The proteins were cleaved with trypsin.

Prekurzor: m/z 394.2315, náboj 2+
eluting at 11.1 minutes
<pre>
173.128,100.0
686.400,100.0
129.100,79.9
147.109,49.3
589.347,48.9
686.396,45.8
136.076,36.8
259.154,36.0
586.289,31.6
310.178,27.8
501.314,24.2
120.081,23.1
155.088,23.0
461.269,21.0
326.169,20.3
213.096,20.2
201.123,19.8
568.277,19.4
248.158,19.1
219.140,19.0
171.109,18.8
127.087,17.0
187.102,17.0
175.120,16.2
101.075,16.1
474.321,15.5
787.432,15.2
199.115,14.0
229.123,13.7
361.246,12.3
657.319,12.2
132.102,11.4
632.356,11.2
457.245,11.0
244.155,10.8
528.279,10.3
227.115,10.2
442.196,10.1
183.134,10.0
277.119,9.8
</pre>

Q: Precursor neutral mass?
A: It is 786.448 Da, since (m/z − 1.00728) × 2 gives that value.

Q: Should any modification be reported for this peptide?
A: Nope.

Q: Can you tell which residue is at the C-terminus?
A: Lysine, symbol K.

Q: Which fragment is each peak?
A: 147.109 y1+; 248.158 y2+; 361.246 y3+; 474.321 y4+; 589.347 y5+; 686.400 y6+; 129.100 y1-H2O+; 171.109 a2+

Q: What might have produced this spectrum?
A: TPDILTK
Certainty: very strong, 99%

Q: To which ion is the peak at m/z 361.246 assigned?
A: The annotation at m/z 361.246 is y3+, which stands for the last 3 residues (LTK), charge 1+.

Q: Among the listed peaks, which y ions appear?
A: y1, y2, y3, y4, y5 and y6.

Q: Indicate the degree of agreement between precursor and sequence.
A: m/z calculated: 394.2316. Resulting error: -0.3 ppm.